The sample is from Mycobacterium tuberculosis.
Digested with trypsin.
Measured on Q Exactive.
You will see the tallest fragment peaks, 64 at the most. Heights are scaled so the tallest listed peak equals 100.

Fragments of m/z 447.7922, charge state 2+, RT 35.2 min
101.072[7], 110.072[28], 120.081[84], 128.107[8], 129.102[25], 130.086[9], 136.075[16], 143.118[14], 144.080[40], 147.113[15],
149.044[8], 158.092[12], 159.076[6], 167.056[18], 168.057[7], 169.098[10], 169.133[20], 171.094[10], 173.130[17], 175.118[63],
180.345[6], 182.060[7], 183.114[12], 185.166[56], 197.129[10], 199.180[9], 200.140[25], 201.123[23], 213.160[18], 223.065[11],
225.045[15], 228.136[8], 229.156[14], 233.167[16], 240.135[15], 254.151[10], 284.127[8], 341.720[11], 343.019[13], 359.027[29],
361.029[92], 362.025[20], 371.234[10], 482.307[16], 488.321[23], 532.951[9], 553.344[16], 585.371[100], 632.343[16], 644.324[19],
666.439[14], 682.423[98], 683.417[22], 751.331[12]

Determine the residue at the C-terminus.
Arginine [R].

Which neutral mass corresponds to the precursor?
Subtract 1.00728 from the m/z and multiply the result by 2: 893.570 Da.

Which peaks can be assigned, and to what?
158.092  y1-NH3
175.118  y1
185.166  a2
213.160  b2
341.720  y6^2
488.321  y4
585.371  y5
682.423  y6

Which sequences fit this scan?
1. VIPPSLLR | 95%

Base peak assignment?
The peak at m/z 585.371 is assigned to y5, which represents the last 5 residues (PSLLR), charge 1+.

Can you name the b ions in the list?
b2.